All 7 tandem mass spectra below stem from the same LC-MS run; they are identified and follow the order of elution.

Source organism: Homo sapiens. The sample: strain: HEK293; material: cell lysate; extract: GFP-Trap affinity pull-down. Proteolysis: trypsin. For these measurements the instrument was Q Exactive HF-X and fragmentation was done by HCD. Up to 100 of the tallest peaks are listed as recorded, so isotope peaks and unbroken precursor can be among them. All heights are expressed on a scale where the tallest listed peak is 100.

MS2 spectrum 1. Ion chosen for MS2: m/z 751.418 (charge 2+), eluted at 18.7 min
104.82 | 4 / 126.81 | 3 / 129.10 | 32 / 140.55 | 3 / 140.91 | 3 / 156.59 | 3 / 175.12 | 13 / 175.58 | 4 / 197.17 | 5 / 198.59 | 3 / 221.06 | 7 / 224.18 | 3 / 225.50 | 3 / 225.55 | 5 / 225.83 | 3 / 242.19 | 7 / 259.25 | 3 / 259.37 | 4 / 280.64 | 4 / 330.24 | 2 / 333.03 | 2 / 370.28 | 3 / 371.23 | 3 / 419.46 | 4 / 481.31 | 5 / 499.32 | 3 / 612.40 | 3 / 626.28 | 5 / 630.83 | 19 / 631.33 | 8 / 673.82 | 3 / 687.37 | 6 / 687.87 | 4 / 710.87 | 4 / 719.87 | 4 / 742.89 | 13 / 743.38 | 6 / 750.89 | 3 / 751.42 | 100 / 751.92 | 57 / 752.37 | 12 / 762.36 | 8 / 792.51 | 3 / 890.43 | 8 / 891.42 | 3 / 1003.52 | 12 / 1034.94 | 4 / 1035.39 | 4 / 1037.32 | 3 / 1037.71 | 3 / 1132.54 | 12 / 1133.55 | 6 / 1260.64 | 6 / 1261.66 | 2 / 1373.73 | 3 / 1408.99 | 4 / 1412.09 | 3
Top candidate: KLKEIQTTQQER
Reliability: 99%
Modified residues: none
Chemical formula: C63H112N20O22
Calculated monoisotopic mass: 1500.8260 Da
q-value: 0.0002
Source protein: Mitotic checkpoint serine/threonine-protein kinase BUB1 beta (BUB1B, O60566)
Precursor neutral mass: 1500.821 Da
Matched peaks: 175.12 y1, 762.36 y6, 890.43 y7, 1003.52 y8, 1132.54 y9, 1260.64 y10, 630.83 y10++, 1373.73 y11, 687.37 y11++, 242.19 b2, 370.28 b3, 499.32 b4, 612.40 b5, 224.18 b2-H2O, 481.31 b4-H2O, 742.89 precursor-NH3++, 371.23 int LKE, 631.33 y10++ isotope, 687.87 y11++ isotope, 1133.55 y9 isotope

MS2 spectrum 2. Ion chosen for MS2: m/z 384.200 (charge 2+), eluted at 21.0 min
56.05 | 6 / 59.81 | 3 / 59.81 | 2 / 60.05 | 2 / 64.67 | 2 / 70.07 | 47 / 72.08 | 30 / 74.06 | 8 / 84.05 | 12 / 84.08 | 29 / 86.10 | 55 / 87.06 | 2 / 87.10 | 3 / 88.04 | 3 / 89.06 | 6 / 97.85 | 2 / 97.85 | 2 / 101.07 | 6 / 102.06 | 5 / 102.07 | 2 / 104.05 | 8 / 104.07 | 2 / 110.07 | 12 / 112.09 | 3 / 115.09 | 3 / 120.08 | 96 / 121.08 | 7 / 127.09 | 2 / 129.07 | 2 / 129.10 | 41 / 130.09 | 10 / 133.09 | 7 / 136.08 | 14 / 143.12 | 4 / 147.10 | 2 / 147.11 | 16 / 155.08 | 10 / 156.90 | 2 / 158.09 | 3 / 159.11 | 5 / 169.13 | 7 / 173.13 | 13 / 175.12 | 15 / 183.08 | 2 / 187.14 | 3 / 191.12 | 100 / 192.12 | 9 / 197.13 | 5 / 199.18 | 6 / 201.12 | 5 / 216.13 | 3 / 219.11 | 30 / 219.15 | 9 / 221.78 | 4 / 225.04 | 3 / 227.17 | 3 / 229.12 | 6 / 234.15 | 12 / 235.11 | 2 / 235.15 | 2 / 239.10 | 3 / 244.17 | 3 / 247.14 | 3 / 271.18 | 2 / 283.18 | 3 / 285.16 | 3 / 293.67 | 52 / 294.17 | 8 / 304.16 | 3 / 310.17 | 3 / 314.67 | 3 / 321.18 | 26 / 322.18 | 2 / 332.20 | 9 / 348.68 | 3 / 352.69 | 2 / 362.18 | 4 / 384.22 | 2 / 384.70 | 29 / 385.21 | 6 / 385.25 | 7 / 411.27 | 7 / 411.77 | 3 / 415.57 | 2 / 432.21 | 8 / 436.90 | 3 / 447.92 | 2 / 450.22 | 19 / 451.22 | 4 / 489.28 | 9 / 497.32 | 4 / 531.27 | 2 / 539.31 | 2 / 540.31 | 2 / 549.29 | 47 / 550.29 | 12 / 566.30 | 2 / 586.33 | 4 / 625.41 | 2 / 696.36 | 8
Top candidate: AFVESSK
Reliability: 99%
Modified residues: none
Chemical formula: C34H54N8O12
Calculated monoisotopic mass: 766.3861 Da
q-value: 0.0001
Precursor neutral mass: 766.385 Da
Matched peaks: 147.11 y1, 234.15 y2, 321.18 y3, 450.22 y4, 549.29 y5, 696.36 y6, 348.68 y6++, 219.11 b2, 129.10 y1-H2O, 130.09 y1-NH3, 216.13 y2-H2O, 432.21 y4-H2O, 531.27 y5-H2O, 191.12 a2, 201.12 int VE-CO, 219.15 int FV-CO, 229.12 int VE, 247.14 int FV, 60.05 immonium S, 72.08 immonium V, 84.05 immonium E-H2O, 84.08 immonium K-NH3, 102.06 immonium E, 120.08 immonium F, 121.08 immonium F isotope, 192.12 a2 isotope, 235.15 y2 isotope, 322.18 y3 isotope, 451.22 y4 isotope, 550.29 y5 isotope

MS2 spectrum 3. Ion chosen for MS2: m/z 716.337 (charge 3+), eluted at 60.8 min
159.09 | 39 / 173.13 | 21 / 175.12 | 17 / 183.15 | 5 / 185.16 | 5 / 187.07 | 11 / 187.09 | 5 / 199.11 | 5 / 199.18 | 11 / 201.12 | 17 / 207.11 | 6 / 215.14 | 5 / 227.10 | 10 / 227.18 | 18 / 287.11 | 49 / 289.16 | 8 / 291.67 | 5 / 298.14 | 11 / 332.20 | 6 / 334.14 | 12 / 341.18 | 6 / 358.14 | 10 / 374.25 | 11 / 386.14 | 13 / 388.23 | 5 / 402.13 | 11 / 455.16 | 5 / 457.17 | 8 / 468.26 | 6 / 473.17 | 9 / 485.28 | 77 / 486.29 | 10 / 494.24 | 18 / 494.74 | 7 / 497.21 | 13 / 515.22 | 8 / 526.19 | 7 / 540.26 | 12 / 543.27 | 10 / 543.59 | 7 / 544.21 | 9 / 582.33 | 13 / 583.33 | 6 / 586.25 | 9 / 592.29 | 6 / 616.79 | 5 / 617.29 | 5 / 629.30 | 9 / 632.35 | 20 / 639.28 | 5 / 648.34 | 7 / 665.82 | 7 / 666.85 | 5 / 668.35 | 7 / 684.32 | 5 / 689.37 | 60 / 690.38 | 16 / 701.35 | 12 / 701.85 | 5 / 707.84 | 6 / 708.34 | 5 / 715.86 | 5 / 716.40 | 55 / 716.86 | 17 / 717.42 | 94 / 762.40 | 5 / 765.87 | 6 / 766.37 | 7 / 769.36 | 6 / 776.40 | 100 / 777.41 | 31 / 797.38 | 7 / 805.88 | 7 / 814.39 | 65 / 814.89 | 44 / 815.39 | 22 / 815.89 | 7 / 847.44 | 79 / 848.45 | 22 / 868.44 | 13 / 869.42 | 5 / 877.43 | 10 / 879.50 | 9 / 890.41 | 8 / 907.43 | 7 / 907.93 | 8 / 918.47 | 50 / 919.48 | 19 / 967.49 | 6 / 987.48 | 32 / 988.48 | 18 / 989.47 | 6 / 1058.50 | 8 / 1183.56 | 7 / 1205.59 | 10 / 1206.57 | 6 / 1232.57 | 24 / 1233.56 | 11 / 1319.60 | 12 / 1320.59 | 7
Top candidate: EGFWPEAFSEVAEKHNNR
Reliability: 99%
Modified residues: none
Chemical formula: C96H135N27O30
Calculated monoisotopic mass: 2145.9868 Da
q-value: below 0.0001
Source protein: Probable RNA-binding protein EIF1AD (EIF1AD, Q8N9N8)
Precursor neutral mass: 2145.989 Da
Matched peaks: 175.12 y1, 289.16 y2, 540.26 y4, 668.35 y5, 797.38 y6, 868.44 y7, 967.49 y8, 1183.56 y10, 592.29 y10++, 665.82 y11++, 701.35 y12++, 765.87 y13++, 814.39 y14++, 907.43 y15++, 187.07 b2, 334.14 b3, 805.88 y14-NH3++, 298.14 int PEA, 159.09 immonium W, 701.85 y12++ isotope, 766.37 y13++ isotope, 814.89 y14++ isotope, 815.39 y14++ 2nd isotope, 815.89 y14++ 3rd isotope, 907.93 y15++ isotope
Probably co-isolated: HTFSGVASVESSSGEAFHVGKTPIVGQPSIPGGPVR, 5+, precursor 715.97. Ions: 485.28 y5, 582.33 y6, 629.30 b6, 879.50 y9

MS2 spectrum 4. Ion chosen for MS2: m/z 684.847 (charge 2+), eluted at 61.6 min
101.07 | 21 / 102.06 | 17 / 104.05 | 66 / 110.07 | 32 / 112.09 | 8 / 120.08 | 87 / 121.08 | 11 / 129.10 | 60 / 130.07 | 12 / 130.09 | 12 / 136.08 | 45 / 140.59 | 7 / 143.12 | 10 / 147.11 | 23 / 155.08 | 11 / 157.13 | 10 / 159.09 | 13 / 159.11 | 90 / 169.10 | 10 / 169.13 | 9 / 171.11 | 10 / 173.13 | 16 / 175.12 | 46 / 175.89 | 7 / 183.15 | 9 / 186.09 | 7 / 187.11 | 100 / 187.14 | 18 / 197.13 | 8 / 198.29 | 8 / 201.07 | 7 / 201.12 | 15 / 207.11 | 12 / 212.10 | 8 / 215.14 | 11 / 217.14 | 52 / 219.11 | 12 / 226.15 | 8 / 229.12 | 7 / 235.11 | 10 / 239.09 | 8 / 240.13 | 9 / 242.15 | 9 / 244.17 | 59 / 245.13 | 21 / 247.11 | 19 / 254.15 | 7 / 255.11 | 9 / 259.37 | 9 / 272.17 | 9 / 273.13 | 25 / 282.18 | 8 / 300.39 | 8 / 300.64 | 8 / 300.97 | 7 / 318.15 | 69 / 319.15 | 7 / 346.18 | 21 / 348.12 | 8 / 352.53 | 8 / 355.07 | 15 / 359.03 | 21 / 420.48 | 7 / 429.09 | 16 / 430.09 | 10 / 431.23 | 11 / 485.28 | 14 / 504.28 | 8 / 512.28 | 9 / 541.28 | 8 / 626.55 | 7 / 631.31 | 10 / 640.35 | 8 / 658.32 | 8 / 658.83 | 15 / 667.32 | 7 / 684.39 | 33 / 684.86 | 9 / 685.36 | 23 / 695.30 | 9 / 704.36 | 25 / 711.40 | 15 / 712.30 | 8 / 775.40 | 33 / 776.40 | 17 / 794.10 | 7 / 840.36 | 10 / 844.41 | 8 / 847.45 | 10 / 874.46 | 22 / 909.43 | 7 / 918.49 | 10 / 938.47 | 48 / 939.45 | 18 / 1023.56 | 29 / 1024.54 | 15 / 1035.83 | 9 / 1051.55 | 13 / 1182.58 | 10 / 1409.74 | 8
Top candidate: SVMLYAAEM[+15.9949]IPK
Reliability: 99%
Modified residues: oxidation on M9
Chemical formula: C61H101N13O18S2
Calculated monoisotopic mass: 1367.6829 Da
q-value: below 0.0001
Source protein: Signal recognition particle 19 kDa protein (SRP19, P09132)
Precursor neutral mass: 1367.679 Da
Matched peaks: 147.11 y1, 244.17 y2, 504.28 y4, 704.36 y6, 775.40 y7, 938.47 y8, 1051.55 y9, 1182.58 y10, 187.11 b2, 318.15 b3, 431.23 b4, 129.10 y1-H2O, 130.09 y1-NH3, 226.15 y2-H2O, 169.10 b2-H2O, 159.11 a2, 348.12 int AEM[+15.9949], 102.06 immonium E, 104.05 immonium M, 136.08 immonium Y, 319.15 b3 isotope, 776.40 y7 isotope

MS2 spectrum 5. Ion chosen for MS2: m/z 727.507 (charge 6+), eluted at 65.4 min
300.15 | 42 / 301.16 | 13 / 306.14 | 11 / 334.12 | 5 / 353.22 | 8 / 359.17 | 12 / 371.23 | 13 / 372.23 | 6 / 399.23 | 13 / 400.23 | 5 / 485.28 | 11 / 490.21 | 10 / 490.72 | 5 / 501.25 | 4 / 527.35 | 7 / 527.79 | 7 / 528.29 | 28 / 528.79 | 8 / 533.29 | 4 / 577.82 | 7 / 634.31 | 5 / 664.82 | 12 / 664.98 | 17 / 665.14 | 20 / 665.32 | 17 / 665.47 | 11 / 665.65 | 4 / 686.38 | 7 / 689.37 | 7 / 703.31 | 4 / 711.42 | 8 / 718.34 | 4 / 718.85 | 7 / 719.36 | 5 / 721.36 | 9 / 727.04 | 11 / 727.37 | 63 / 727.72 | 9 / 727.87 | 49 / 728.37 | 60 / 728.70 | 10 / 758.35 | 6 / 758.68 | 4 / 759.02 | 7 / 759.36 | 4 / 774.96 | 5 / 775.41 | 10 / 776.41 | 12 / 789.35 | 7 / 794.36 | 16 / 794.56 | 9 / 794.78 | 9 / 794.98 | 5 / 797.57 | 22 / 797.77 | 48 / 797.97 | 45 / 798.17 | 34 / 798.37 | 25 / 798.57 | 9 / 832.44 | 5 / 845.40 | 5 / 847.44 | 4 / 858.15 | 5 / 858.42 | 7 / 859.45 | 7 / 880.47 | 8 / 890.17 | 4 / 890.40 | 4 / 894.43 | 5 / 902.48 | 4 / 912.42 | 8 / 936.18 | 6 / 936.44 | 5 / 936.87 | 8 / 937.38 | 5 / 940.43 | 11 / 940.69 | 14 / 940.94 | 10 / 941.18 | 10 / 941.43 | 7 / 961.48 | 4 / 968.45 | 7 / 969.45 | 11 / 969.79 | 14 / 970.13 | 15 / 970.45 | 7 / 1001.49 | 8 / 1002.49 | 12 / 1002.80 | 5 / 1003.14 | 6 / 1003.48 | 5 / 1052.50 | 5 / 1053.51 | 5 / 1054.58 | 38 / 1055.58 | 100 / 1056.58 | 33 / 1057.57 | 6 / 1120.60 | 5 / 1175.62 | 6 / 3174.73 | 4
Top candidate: AFSAPQNSESQAHVSGGGDDSSRPTVWYHETLEWLKEEK
Reliability: 90%
Modified residues: none
Chemical formula: C190H279N53O66
Calculated monoisotopic mass: 4359.0105 Da
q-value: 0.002
Source protein: DNA mismatch repair protein Msh6 (MSH6, P52701)
Precursor neutral mass: 4358.998 Da
Matched peaks: 533.29 y4, 832.44 y6, 961.48 y7, 1175.62 y9, 721.36 y11++, 940.43 y24+++, 969.45 y25+++, 1002.49 y26+++, 306.14 b3, 359.17 b4-H2O, 969.79 y25+++ isotope, 970.13 y25+++ 2nd isotope, 970.45 y25+++ 3rd isotope
Probably co-isolated: EGLVPVSEDPVAIK, 2+, precursor 726.90. Ions: 300.15 b3, 399.23 b4, 527.35 y5, 1054.58 y10

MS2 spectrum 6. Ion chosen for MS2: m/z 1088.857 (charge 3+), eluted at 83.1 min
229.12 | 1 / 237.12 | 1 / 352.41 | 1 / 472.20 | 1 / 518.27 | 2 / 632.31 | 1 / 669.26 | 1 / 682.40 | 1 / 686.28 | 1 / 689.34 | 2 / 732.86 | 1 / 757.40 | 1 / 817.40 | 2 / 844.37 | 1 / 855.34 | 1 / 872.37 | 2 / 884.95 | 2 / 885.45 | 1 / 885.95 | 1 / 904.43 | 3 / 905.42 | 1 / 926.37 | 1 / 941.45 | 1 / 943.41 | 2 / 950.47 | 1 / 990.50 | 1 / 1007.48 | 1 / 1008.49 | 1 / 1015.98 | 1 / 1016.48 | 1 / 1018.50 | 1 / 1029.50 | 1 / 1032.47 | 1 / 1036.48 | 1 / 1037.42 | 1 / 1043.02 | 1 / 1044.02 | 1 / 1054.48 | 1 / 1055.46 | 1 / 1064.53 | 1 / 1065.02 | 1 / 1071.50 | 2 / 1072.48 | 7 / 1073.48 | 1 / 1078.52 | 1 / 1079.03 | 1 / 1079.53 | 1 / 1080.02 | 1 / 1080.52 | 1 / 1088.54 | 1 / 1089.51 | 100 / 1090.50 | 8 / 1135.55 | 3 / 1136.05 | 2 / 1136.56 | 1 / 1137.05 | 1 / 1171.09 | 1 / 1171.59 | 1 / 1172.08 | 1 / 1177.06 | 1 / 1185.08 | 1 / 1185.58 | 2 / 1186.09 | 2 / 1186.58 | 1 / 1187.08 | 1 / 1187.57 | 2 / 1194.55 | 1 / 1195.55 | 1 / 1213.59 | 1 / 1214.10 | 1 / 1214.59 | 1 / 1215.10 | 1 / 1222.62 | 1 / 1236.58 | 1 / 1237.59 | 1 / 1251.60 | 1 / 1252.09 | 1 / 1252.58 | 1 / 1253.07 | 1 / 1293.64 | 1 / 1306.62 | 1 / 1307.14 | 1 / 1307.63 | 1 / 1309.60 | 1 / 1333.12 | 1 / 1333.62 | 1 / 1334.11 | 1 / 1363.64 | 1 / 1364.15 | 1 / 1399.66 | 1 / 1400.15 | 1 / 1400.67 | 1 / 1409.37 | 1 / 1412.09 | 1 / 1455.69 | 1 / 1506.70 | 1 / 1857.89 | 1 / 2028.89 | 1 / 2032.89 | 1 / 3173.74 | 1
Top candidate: LRISPDRVYINYYDMNAANVGWNNSTFA
Reliability: 90%
Modified residues: none
Chemical formula: C146H214N40O44S
Calculated monoisotopic mass: 3263.5458 Da
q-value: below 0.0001
Source protein: Macrophage migration inhibitory factor (MIF, P14174)
Precursor neutral mass: 3263.549 Da
Matched peaks: 237.12 y2, 1251.60 y12, 682.40 b6, 884.95 b14++, 950.47 b15++, 1007.48 b16++, 1043.02 b17++, 1078.52 b18++, 1135.55 b19++, 1185.08 b20++, 1213.59 b21++, 1306.62 b22++, 1363.64 b23++, 941.45 b15-H2O++, 1455.69 b25-NH3++, 885.45 b14++ isotope, 885.95 b14++ 2nd isotope, 1079.03 b18++ isotope, 1079.53 b18++ 2nd isotope, 1136.05 b19++ isotope, 1136.56 b19++ 2nd isotope, 1185.58 b20++ isotope, 1186.09 b20++ 2nd isotope, 1186.58 b20++ 3rd isotope, 1364.15 b23++ isotope

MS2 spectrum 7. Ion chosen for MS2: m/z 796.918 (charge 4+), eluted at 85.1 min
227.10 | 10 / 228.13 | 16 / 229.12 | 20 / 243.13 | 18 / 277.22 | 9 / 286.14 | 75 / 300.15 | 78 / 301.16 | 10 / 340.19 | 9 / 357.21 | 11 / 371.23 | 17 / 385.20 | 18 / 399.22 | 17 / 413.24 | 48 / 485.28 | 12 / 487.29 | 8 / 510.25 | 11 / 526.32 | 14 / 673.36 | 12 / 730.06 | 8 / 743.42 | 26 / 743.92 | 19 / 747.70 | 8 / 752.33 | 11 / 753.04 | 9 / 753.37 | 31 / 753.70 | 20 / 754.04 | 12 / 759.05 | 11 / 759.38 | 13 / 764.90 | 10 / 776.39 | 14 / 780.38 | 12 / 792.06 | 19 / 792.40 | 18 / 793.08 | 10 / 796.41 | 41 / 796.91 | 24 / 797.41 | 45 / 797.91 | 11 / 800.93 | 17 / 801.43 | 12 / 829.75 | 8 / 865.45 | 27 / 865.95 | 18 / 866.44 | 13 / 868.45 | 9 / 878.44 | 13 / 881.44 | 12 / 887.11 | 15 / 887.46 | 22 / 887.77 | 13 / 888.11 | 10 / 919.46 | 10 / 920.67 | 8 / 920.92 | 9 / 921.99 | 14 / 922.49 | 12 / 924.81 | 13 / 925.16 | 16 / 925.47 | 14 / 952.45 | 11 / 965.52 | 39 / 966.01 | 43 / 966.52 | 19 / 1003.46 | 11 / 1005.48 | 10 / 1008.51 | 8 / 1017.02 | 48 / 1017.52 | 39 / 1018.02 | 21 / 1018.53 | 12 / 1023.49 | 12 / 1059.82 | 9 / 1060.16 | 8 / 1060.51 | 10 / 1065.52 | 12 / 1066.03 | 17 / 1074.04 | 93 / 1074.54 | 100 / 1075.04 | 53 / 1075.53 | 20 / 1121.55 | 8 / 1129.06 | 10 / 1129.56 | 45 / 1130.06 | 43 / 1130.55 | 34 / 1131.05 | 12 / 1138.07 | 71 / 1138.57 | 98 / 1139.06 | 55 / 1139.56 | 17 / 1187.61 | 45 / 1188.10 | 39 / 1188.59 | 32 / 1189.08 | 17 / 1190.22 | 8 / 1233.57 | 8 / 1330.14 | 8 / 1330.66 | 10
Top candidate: AVELLGDIVQNCSLEDSQIEKERDVILR
Reliability: 99%
Modified residues: none
Chemical formula: C135H230N38O48S
Calculated monoisotopic mass: 3183.6445 Da
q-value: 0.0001
Source protein: Cytochrome b-c1 complex subunit 1, mitochondrial (UQCRC1, P31930)
Precursor neutral mass: 3183.643 Da
Matched peaks: 743.42 y12++, 800.93 y13++, 865.45 y14++, 921.99 y15++, 965.52 y16++, 1017.02 y17++, 1074.04 y18++, 1138.07 y19++, 759.05 y19+++, 1187.61 y20++, 792.06 y20+++, 829.75 y21+++, 1330.14 y23++, 887.11 y23+++, 924.81 y24+++, 300.15 b3, 413.24 b4, 526.32 b5, 1008.51 y17-NH3++, 1065.52 y18-NH3++, 1129.06 y19-H2O++, 1129.56 y19-NH3++, 796.91 precursor++++, 228.13 int VQ, 229.12 int VE, 243.13 int EL, 286.14 int LGD, 399.22 int LLGD, 301.16 b3 isotope, 743.92 y12++ isotope, 759.38 y19+++ isotope, 792.40 y20+++ isotope, 801.43 y13++ isotope, 865.95 y14++ isotope, 866.44 y14++ 2nd isotope, 922.49 y15++ isotope, 966.01 y16++ isotope, 966.52 y16++ 2nd isotope, 1017.52 y17++ isotope, 1018.02 y17++ 2nd isotope, 1018.53 y17++ 3rd isotope, 1066.03 y18-NH3++ isotope, 1074.54 y18++ isotope, 1075.04 y18++ 2nd isotope, 1130.06 y19-NH3++ isotope, 1138.57 y19++ isotope, 1139.06 y19++ 2nd isotope, 1139.56 y19++ 3rd isotope, 1188.10 y20++ isotope, 1188.59 y20++ 2nd isotope, 1189.08 y20++ 3rd isotope